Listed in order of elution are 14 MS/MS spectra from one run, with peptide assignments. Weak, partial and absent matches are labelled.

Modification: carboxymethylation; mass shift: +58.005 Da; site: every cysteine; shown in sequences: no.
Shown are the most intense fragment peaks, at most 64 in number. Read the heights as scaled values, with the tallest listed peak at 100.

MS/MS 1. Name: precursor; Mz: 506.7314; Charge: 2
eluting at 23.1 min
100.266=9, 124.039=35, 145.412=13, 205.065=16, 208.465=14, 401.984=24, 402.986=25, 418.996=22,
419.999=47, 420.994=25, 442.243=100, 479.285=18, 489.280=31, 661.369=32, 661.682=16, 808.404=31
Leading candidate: GM(ox)M(ox)TASGLGR (0.90)
Elemental formula: C38H69N13O15S2; Neutral mass: 1011.448 Da
Peak identities:
205.065	b2+
489.280	y5+
661.369	y7+
808.404	y8+

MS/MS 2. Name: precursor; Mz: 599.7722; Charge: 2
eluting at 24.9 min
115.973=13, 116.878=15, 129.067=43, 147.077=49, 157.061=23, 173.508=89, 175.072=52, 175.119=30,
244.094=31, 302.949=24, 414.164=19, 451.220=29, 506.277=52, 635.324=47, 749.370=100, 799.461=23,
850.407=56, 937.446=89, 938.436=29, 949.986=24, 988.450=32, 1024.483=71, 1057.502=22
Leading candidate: SSSSTNEMTVR (0.99)
Elemental formula: C45H79N15O21S; Neutral mass: 1197.530 Da
Peak identities:
147.077	a2+
157.061	b2-H2O+
175.072	b2+
175.119	y1+
244.094	b3-H2O+
506.277	y4+
635.324	y5+
749.370	y6+
850.407	y7+
937.446	y8+
1024.483	y9+

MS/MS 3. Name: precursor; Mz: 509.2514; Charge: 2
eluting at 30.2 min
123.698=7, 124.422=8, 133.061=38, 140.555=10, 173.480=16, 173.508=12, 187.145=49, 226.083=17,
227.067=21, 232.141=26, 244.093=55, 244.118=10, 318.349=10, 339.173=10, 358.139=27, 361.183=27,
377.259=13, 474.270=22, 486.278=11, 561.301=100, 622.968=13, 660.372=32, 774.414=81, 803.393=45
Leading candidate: DQNVSLEGR (0.99)
Elemental formula: C40H68N14O17; Neutral mass: 1016.488 Da
Peak identities:
226.083	b2-H2O+
227.067	b2-NH3+
232.141	y2+
244.093	b2+
358.139	b3+
361.183	y3+
474.270	y4+
561.301	y5+
660.372	y6+
774.414	y7+

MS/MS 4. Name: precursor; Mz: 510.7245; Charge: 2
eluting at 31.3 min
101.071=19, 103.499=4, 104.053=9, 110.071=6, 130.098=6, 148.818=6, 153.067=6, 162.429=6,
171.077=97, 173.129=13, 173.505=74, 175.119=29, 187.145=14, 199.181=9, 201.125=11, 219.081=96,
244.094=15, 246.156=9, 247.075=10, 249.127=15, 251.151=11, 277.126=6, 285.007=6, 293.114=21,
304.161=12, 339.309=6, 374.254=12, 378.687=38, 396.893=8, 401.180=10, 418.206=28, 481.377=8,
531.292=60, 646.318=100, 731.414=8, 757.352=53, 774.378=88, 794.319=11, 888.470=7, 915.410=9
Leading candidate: DMQDLNER (0.95)
Elemental formula: C39H65N13O17S; Neutral mass: 1019.434 Da
Peak identities:
101.071	Q immonium
104.053	M immonium
175.119	y1+
219.081	a2+
244.094	int(QD)
247.075	b2+
304.161	y2+
378.687	y6-H2O++
401.180	y3-NH3+
418.206	y3+
531.292	y4+
646.318	y5+
757.352	y6-NH3+
774.378	y6+

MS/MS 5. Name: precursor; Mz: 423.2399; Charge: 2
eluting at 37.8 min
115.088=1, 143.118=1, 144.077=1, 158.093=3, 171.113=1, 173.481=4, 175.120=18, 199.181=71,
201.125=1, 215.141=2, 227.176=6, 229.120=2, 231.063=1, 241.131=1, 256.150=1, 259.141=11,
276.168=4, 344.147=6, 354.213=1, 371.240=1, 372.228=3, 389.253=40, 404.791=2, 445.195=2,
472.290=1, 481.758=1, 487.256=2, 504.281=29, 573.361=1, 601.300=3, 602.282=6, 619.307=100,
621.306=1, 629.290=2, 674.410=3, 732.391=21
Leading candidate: LIDDLTR (0.99)
Elemental formula: C36H64N10O13; Neutral mass: 844.465 Da
Peak identities:
158.093	y1-NH3+
175.120	y1+
199.181	a2+
201.125	int(ID-CO)
215.141	int(LT)
227.176	b2+
229.120	int(ID)
231.063	int(DD)
259.141	y2-NH3+
276.168	y2+
344.147	int(IDD)
371.240	y3-H2O+
372.228	y3-NH3+
389.253	y3+
445.195	int(DDLT)
487.256	y4-NH3+
504.281	y4+
601.300	y5-H2O+
602.282	y5-NH3+
619.307	y5+
732.391	y6+

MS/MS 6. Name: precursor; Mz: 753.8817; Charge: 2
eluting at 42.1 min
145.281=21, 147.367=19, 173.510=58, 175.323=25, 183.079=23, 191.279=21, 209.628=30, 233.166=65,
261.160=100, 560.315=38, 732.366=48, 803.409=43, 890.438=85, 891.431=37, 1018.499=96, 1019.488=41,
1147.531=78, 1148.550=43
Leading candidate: LFVEGASAGDVTQGR (0.99)
Elemental formula: C64H103N19O23; Neutral mass: 1505.749 Da
Peak identities:
233.166	a2+
261.160	b2+
560.315	y5+
732.366	y7+
803.409	y8+
890.438	y9+
1018.499	y11+
1147.531	y12+

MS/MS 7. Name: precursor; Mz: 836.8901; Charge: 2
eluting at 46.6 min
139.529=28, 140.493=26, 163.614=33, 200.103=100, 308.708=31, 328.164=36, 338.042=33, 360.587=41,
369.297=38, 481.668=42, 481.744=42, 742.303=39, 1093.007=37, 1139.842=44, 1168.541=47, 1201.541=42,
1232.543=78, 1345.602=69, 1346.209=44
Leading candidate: GAAQLSEM(ox)ISEYETK (0.60)
Neutral mass: 1671.766 Da
Peak identities:
200.103	b3+
328.164	b4+
1168.541	y10-CH4SO+
1232.543	y10+
1345.602	y11+

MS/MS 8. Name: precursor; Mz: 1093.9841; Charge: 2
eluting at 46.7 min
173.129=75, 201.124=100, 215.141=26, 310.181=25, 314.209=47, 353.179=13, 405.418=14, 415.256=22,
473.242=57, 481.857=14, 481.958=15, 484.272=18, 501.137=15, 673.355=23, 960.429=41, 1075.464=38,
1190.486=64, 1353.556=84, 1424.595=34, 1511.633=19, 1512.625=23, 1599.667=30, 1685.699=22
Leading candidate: TVITSSSSAYDDGDDSIYYK (0.99)
Elemental formula: C94H139N21O39; Neutral mass: 2185.954 Da
Peak identities:
173.129	a2+
201.124	b2+
215.141	int(IT)
310.181	y2+
314.209	b3+
415.256	b4+
473.242	y3+
484.272	b5-H2O+
673.355	y5+
960.429	y8+
1075.464	y9+
1190.486	y10+
1353.556	y11+
1424.595	y12+
1511.633	y13+
1512.625	y13+ M+1
1685.699	y15+

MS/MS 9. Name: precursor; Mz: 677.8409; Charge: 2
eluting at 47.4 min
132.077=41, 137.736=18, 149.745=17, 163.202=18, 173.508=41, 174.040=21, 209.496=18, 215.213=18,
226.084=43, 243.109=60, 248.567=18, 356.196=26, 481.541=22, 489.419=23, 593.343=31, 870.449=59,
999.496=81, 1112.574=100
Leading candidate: NQLENYAFTVR (0.90)
Elemental formula: C60H91N17O19; Neutral mass: 1353.667 Da
Peak identities:
226.084	b2-NH3+
243.109	b2+
356.196	b3+
593.343	y5+
870.449	y7+
999.496	y8+
1112.574	y9+

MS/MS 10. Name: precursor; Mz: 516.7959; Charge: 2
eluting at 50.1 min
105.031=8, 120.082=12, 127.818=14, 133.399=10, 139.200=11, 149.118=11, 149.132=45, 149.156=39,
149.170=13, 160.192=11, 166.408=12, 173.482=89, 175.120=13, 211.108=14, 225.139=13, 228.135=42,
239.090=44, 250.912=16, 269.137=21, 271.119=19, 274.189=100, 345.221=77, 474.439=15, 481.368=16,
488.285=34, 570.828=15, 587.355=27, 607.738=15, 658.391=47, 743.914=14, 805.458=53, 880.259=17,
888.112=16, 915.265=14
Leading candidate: LNFAVVDVR (0.95)
Elemental formula: C47H77N13O13; Neutral mass: 1031.577 Da
Peak identities:
120.082	F immonium
175.120	y1+
211.108	b2-NH3+
228.135	b2+
274.189	y2+
488.285	y4+
587.355	y5+
658.391	y6+
805.458	y7+

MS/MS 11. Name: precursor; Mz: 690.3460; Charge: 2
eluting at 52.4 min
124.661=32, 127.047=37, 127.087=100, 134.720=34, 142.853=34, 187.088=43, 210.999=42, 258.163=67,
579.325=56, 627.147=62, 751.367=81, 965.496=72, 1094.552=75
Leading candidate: VWETLGDGEFVK (0.85)
Elemental formula: C64H94N14O20; Neutral mass: 1378.677 Da
Peak identities:
258.163	a2+
579.325	y5+
751.367	y7+
965.496	y9+
1094.552	y10+

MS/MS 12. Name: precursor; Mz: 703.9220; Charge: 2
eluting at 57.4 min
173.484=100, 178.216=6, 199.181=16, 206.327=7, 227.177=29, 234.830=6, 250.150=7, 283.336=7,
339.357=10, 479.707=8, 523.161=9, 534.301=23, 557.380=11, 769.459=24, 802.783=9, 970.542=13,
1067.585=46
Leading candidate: LLLPSNPDIGVLR (0.90)
Elemental formula: C64H111N17O18; Neutral mass: 1405.829 Da
Peak identities:
199.181	a2+
227.177	b2+
534.301	y10++
557.380	y5+
769.459	y7+
970.542	y9+
1067.585	y10+

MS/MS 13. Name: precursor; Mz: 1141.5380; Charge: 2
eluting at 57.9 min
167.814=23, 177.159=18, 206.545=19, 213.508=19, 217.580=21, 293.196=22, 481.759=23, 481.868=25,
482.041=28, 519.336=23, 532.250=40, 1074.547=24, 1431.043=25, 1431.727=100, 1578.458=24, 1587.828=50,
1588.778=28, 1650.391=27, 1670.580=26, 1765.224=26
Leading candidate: DYETWGVGSNVQTSLINENR (0.60)
Neutral mass: 2281.061 Da
Peak identities:
532.250	y4+
1074.547	y9+
1431.727	y13+
1587.828	y15+

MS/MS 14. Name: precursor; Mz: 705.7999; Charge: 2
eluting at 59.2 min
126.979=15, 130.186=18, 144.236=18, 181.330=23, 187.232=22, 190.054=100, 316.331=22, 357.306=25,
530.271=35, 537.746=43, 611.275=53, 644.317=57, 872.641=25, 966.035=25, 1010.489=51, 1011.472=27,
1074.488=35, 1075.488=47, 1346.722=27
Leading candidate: (ac)-M(ox)FPWM(ox)NPNSGR (0.85)
Elemental formula: C61H87N17O18S2; Neutral mass: 1409.585 Da
Peak identities:
190.054	b1+
530.271	y5+
537.746	y9++
611.275	y10++
644.317	y6+
1010.489	y9-CH4SO+
1074.488	y9+
1075.488	y9+ M+1

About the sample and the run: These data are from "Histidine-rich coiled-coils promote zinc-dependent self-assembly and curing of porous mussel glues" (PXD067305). The sample was prepared from Mytilus edulis. The study examines a histidine-rich mussel foot protein (mefp-12) and its role in zinc-dependent assembly and curing of mussel adhesive plaques. Gel bands of mussel glue proteins were analysed by proteomics to identify proteins. Enzyme: trypsin. Mass spectrometer: Orbitrap Fusion.